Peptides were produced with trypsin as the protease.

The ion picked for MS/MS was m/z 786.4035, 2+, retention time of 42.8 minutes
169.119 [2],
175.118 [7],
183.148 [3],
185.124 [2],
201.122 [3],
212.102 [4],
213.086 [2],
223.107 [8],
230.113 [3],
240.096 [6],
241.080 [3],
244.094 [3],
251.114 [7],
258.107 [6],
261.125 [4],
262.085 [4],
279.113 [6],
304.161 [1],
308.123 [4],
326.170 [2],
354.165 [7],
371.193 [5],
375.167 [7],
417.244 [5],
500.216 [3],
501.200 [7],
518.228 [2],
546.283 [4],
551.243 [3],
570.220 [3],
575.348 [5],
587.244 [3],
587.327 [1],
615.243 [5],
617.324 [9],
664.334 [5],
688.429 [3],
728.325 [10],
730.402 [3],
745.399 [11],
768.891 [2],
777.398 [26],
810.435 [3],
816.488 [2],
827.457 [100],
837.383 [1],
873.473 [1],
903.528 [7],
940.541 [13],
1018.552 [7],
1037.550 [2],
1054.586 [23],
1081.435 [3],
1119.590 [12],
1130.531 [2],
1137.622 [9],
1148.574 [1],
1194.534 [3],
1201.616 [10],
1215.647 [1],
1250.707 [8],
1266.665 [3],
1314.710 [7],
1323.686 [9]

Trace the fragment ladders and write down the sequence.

From precursor m/z 786.4035 and charge 2+, the neutral mass comes to 1570.792 Da.

y ladder (C-terminus first), start = water + proton (19.018):
y1 175.118: +156.100 = R
y2 304.161: +129.043 = E
y3 417.244: +113.083 = L/I
y4 546.283: +129.039 = E
y5 617.324: +71.041 = A
y6 730.402: +113.078 = L/I
y7 827.457: +97.055 = P
y8 940.541: +113.084 = L/I
y9 1054.586: +114.045 = N
y10 1201.616: +147.030 = M(+15.99)
y11 1314.710: +113.094 = L/I
Step from the last y ion to MH+: 257.09 = a gap, perhaps E + Q

b ions in order from the N-terminus, measured from a proton (1.007):
b2 258.107: +257.100 = a gap, perhaps A + W, or E + Q
b3 371.193: +113.086 = L/I
b4 518.228: +147.035 = M(+15.99)

So far the sequence reads (257.100 Da)LM[Oxidation]NLPLAELER, with masses in place of the unread parts. L is written for L/I.

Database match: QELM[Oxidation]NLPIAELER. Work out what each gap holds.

QE accounts for the 257.100 gap (calc. 257.101).
Calculated mass 1570.802 Da; observed 1570.792 Da.

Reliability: 0.90
Peak assignments: y1 = 175.118; y2 = 304.161; y3 = 417.244; y4 = 546.283; y5 = 617.324; y6 = 730.402; y7 = 827.457; y8 = 940.541; y9 = 1054.586; y10 = 1201.616; y11 = 1314.710; b2 = 258.107; b3 = 371.193; b4 = 518.228; y7-NH3 = 810.435; y9-NH3 = 1037.550; y10-CH4SO = 1137.622; y11-CH4SO = 1250.707; b2-H2O = 240.096; b2-NH3 = 241.080; b3-NH3 = 354.165; b4-H2O = 500.216; b4-NH3 = 501.200; b5-NH3 = 615.243; b6-NH3 = 728.325; a2 = 230.113; precursor-H2O(2+) = 777.398; internal-LM[Oxidation] = 261.125; internal-M[Oxidation]N = 262.085; internal-LM[Oxidation]N = 375.167